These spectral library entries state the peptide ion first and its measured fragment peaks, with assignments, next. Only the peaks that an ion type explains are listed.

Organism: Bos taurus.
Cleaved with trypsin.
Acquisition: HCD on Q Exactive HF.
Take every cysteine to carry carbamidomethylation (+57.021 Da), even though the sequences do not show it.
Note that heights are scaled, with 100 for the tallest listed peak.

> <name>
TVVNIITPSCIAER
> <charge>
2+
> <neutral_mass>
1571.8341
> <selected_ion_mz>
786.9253
peak 173.128 / 78 (a2)
peak 175.120 / 26 (y1)
peak 201.123 / 85 (b2)
peak 327.203 / 26 (internal VNI)
peak 414.236 / 33 (b4)
peak 509.313 / 17 (b5-H2O)
peak 527.314 / 22 (b5)
peak 832.398 / 91 (y7)
peak 933.438 / 84 (y8)
peak 1046.533 / 100 (y9)
peak 1273.653 / 21 (y11)
Estimated probability: 99%

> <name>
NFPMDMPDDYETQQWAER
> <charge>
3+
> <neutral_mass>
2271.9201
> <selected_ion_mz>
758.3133
peak 159.092 / 13 (imm. W)
peak 175.119 / 39 (y1)
peak 230.113 / 13 (internal TQ)
peak 234.124 / 100 (a2)
peak 262.119 / 15 (b2)
peak 304.164 / 22 (y2)
peak 328.114 / 22 (internal PDD)
peak 344.128 / 59 (internal PMD)
peak 359.171 / 12 (b3)
peak 375.199 / 36 (y3)
peak 475.168 / 20 (internal PMDM)
peak 561.279 / 32 (y4)
peak 672.319 / 15 (y5-NH3)
peak 689.336 / 43 (y5)
peak 736.273 / 11 (b6)
peak 817.389 / 24 (y6)
peak 918.442 / 38 (y7)
peak 1029.457 / 10 (y8-H2O)
peak 1047.482 / 15 (y8)
peak 1063.370 / 9 (b9)
peak 1537.649 / 12 (y12)
Estimated probability: 99%

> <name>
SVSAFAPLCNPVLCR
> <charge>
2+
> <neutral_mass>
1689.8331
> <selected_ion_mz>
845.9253
peak 159.113 / 21 (a2)
peak 175.120 / 13 (y1)
peak 187.107 / 19 (b2)
peak 197.129 / 8 (internal PV)
peak 256.129 / 17 (b3-H2O)
peak 274.139 / 10 (b3)
peak 306.146 / 9 (internal SAF)
peak 327.167 / 28 (b4-H2O)
peak 335.151 / 7 (y2)
peak 377.180 / 7 (internal SAFA)
peak 474.236 / 10 (b5-H2O)
peak 564.785 / 12 (y9 2+)
peak 644.361 / 11 (y5)
peak 758.399 / 10 (y6)
peak 1128.564 / 100 (y9)
peak 1199.595 / 24 (y10)
peak 1346.646 / 9 (y11)
Estimated probability: 99%

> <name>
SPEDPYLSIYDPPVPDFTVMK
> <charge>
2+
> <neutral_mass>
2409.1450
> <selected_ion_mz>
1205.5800
peak 147.112 / 1 (y1)
peak 157.097 / 2 (a2)
peak 185.092 / 3 (b2)
peak 261.123 / 7 (y2-NH3)
peak 278.152 / 5 (y2)
peak 294.182 / 2 (internal PPV)
peak 314.135 / 3 (b3)
peak 342.130 / 11 (internal PED)
peak 360.155 / 1 (internal PDF)
peak 374.208 / 9 (internal PYL)
peak 376.149 / 3 (internal DPY)
peak 377.221 / 3 (y3)
peak 411.151 / 2 (b4-H2O)
peak 429.162 / 18 (b4)
peak 461.244 / 7 (y4-NH3)
peak 478.270 / 4 (y4)
peak 506.261 / 3 (internal PPVPD)
peak 526.216 / 2 (b5)
peak 560.274 / 2 (internal PDFTV)
peak 574.322 / 2 (internal PYLSI)
peak 602.249 / 2 (internal PEDPY)
peak 625.339 / 6 (y5)
peak 671.267 / 2 (b6-H2O)
peak 689.272 / 7 (b6)
peak 715.329 / 3 (internal PEDPYL)
peak 737.386 / 2 (internal PYLSIY)
peak 774.366 / 5 (a7)
peak 784.344 / 4 (b7-H2O)
peak 802.363 / 18 (b7)
peak 837.417 / 32 (y7)
peak 871.380 / 4 (b8-H2O)
peak 889.391 / 8 (b8)
peak 984.471 / 7 (b9-H2O)
peak 1002.478 / 8 (b9)
peak 1033.543 / 4 (y9)
peak 1112.581 / 4 (y10-H2O)
peak 1130.590 / 100 (y10)
peak 1165.533 / 3 (b10)
peak 1245.619 / 8 (y11)
peak 1262.553 / 2 (b11-H2O)
peak 1280.567 / 15 (b11)
peak 1408.679 / 11 (y12)
peak 1521.770 / 5 (y13)
peak 1573.727 / 4 (b14)
peak 1608.801 / 10 (y14)
peak 1721.867 / 2 (y15)
peak 1981.979 / 3 (y17)
Estimated probability: 99%